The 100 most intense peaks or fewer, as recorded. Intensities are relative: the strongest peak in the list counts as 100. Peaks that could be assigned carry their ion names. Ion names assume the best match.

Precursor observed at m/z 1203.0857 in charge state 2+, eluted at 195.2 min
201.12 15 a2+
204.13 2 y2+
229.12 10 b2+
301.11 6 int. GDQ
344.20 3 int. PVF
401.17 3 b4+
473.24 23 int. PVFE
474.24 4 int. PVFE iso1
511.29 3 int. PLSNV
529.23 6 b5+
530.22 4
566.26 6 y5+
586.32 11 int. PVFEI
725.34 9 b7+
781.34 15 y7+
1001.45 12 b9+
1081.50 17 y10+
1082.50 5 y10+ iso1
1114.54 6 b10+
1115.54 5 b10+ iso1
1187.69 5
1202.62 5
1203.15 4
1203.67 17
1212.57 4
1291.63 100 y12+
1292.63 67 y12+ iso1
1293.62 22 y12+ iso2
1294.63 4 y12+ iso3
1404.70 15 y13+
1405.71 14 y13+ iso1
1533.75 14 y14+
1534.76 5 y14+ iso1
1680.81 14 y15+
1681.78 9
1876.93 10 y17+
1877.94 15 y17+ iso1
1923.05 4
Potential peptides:
1. DIGDQPVFEIPLSNVSQC(+57.02)TTGK, confident
Calculated mass: 2404.1580 Da; Error: -0.5 ppm; Explained intensity: 89%; Backbone bonds with an ion: 11 of 21; Protein's organism: Homo sapiens; Neutral mass: 2404.157 Da

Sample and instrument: Species: Homo sapiens. Experimental condition: strain: K562; treatment: none (nuclear proteome); extract: nuclear extract, FASP digest; method: label-free, UPS2 spike-in. The fragmentation method was HCD.